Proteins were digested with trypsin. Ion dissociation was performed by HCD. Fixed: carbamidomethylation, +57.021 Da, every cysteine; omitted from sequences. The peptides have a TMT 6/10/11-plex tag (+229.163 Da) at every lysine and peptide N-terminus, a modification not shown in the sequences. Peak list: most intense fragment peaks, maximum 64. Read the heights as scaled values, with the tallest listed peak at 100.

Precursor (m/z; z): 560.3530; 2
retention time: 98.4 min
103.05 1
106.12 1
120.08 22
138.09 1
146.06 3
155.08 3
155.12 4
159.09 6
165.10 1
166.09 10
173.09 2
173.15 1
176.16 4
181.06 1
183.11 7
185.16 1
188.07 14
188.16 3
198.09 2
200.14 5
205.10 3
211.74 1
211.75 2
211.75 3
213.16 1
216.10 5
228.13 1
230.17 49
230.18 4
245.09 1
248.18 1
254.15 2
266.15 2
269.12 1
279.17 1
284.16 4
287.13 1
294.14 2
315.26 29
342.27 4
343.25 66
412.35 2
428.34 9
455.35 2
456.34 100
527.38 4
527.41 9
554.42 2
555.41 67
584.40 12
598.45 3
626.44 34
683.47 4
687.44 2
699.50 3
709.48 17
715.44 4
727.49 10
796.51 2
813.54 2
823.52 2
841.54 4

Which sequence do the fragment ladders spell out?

The precursor at m/z 560.3530, charge 2+, has a neutral mass of 1118.691 Da.

The b series goes from the N-terminus, and its starting value is a proton (1.007):
b1 343.25: +342.24 = L/I with the terminal +229.16
b2 456.34: +113.09 = L/I
b3 555.41: +99.07 = V
b4 626.44: +71.03 = A
b5 727.49: +101.05 = T
b6 841.54: +114.05 = N
MH+ less water exceeds the last b ion by 260.15, corresponding to a gap (could be F + L/I, in either order)

Result: LLVATN[gap 260.15], incomplete where a mass is shown. I and L are not distinguished.

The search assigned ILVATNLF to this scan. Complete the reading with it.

Gap 260.15 -> LF (260.152)
Total: 1118.690 Da calculated, 1118.691 Da from the precursor.

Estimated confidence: confident
Ion assignments: 456.34: b2, 555.41: b3, 343.25: b1, 230.17: tag ion, 626.44: b4, 315.26: a1, 120.08: Imm-F, 709.48: b5-18, 166.09: y1, 727.49: b5, 527.41: a3, 428.34: a2, 200.14: internal-NL-28, 216.10: internal-TN, 841.54: b6, 155.08: internal-AT-18, 699.50: a5, 598.45: a4, 813.54: a6, 198.09: internal-TN-18, 823.52: b6-18, 173.09: internal-AT, 279.17: y2, 269.12: internal-ATN-18, 287.13: internal-ATN, 228.13: internal-NL, 213.16: internal-LV, 185.16: internal-LV-28